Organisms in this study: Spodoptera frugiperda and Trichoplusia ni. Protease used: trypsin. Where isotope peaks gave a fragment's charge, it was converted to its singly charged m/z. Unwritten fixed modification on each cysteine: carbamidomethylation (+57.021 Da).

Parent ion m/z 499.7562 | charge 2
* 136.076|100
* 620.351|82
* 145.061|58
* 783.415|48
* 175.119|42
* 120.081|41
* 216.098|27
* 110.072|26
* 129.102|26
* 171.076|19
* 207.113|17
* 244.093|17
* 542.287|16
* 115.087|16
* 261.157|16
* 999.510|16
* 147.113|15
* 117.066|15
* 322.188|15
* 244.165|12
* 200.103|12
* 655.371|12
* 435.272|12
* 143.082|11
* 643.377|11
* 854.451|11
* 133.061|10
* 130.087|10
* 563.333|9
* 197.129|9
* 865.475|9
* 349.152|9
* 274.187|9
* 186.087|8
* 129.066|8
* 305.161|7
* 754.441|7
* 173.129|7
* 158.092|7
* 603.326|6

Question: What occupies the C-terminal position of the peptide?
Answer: That is arginine (R).

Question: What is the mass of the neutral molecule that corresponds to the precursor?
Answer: 997.498 Da, i.e. (m/z − 1.00728) × 2.

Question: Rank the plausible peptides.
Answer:
* SGAYGQLFR (99%)

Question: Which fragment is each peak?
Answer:
ion	m/z
y1 +R	175.119
y2 +F	322.188
y3 +L	435.272
y4 +Q	563.333
y5 +G	620.351
y6 +Y	783.415
y7 +A	854.451
b2 +SG	145.061
b3 +A	216.098
y1-NH3	158.092
y2-NH3	305.161
y5-NH3	603.326
a2	117.066
internal-GA	129.066
internal-GQ	186.087
internal-YGQ	349.152
Imm-F	120.081
Imm-Y	136.076

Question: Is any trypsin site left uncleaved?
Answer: No missed sites.

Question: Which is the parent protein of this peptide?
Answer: Tubulin beta chain (LOC118277206, A0A9R0DFV7, Spodoptera frugiperda), residues 84 to 92 (other genes whose proteins hold it: 3).

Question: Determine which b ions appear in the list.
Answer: b2 and b3.